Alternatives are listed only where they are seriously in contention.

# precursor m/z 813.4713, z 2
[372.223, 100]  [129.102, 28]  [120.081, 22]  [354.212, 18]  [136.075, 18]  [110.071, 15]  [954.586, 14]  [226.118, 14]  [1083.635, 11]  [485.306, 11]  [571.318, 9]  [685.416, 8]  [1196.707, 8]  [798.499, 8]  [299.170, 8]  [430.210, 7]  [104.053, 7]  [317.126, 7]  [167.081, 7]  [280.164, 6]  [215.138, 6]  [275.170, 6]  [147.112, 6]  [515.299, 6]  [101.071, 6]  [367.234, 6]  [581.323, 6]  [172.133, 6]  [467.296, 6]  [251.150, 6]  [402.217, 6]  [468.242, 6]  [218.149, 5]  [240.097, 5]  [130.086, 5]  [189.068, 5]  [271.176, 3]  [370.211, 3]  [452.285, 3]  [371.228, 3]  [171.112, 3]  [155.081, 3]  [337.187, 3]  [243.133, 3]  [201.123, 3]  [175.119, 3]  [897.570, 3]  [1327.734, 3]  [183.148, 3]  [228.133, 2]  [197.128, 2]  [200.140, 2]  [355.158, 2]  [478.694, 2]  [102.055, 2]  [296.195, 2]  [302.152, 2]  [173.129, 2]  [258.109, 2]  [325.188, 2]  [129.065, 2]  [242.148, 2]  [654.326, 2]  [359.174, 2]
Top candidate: AGIGMLEGVLSLIPGAK (prob. 99%)
Formula: C73H128N18O21S
Calculated monoisotopic mass: 1624.9222 Da
Explained intensity: 66%
Neutral mass: 1624.928 Da
Order taken from the database: A1-G2, S11-L12
Fragment matches: a2 = 101.071, imm(E) = 102.055, imm(M) = 104.053, b2 = 129.065, y1-H2O = 129.102, y1-NH3 = 130.086, y1 = 147.112, internal-PG = 155.081, internal-GI = 171.112, internal-GM = 189.068, y2-H2O = 200.140, y2-NH3 = 201.123, internal-LE-CO = 215.138, y2 = 218.149, internal-PGA = 226.118, internal-GIG = 228.133, b3 = 242.148, internal-LE = 243.133, a4 = 271.176, y3 = 275.170, b4 = 299.170, internal-IGM = 302.152, y4-H2O = 354.212, internal-GIGM = 359.174, y4 = 372.223, a5 = 402.217, b5 = 430.210, y5 = 485.306, b7-H2O = 654.326, y7 = 685.416, y8 = 798.499, y9 = 897.570, y10 = 954.586, y11 = 1083.635, y12 = 1196.707

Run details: Digestion was done with trypsin. Fragment spectra were generated by HCD and measured on Q Exactive HF.